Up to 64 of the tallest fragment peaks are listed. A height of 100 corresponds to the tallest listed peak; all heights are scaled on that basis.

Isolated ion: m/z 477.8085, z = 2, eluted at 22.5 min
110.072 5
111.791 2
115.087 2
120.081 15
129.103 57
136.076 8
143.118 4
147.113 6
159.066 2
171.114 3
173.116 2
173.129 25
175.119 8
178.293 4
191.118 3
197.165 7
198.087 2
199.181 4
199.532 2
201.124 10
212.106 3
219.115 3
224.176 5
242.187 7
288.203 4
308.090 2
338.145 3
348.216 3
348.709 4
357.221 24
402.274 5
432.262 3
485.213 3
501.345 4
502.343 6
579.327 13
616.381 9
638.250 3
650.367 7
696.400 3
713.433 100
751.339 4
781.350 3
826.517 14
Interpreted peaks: 175.119 (y1), 212.106 (int(PN)), 224.176 (b2-H2O), 242.187 (b2), 288.203 (y2), 348.216 (y6-H2O++), 348.709 (y6-NH3++), 357.221 (y6++), 502.343 (y4), 616.381 (y5), 696.400 (y6-NH3), 713.433 (y6), 826.517 (y7)
Possible peptides:
1. KLPNTLLR - 0.99
Precursor error: +0.3 ppm; Neutral mass: 953.602 Da

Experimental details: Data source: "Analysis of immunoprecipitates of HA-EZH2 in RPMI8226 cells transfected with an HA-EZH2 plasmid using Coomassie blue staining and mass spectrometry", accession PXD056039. The sample is from Homo sapiens. Peptides were generated by digestion with trypsin. How were the spectra acquired? On LTQ Orbitrap, using HCD.